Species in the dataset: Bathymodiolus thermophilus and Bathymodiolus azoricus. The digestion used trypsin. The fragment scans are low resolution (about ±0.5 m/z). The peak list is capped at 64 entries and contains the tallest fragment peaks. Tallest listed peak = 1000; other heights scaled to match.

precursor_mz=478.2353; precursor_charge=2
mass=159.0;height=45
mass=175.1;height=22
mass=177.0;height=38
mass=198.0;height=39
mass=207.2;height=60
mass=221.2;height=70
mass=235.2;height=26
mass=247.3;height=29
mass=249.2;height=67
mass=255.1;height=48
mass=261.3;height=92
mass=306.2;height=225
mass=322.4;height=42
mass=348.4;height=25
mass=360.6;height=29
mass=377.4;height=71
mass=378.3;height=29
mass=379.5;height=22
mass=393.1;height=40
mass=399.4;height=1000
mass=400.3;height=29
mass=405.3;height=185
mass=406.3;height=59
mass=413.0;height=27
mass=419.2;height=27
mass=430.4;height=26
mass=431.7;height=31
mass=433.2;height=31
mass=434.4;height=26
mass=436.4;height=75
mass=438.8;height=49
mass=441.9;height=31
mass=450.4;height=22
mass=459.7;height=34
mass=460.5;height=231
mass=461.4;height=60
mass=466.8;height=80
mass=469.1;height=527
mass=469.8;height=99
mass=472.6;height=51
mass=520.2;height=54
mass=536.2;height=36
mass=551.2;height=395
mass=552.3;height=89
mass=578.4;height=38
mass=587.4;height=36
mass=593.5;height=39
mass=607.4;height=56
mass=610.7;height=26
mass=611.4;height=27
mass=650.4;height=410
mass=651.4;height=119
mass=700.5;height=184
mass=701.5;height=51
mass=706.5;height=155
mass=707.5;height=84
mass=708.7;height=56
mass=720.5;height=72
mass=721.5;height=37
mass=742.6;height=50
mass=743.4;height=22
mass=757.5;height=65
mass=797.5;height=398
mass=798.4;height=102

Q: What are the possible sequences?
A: SAFVDNFR (prob. 0.99)

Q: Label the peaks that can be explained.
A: 175.1: y(1), 306.2: b(3), 322.4: y(2), 399.4: y(6) 2+, 405.3: b(4), 406.3: b(4) M+1, 419.2: y(3)-NH3, 436.4: y(3), 469.1: parent-H2O 2+, 520.2: b(5), 551.2: y(4), 552.3: y(4) M+1, 650.4: y(5), 651.4: y(5) M+1, 797.5: y(6), 798.4: y(6) M+1

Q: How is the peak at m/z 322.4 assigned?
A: m/z 322.4: y(2), the last 2 residues (FR), charge 1+.

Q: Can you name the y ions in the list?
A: y1, y2, y3, y4, y5 and y6.

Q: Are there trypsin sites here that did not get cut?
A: The peptide contains none.

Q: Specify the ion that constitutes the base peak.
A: The signal at m/z 399.4 is annotated y(6) 2+: the last 6 residues (FVDNFR), charge 2+.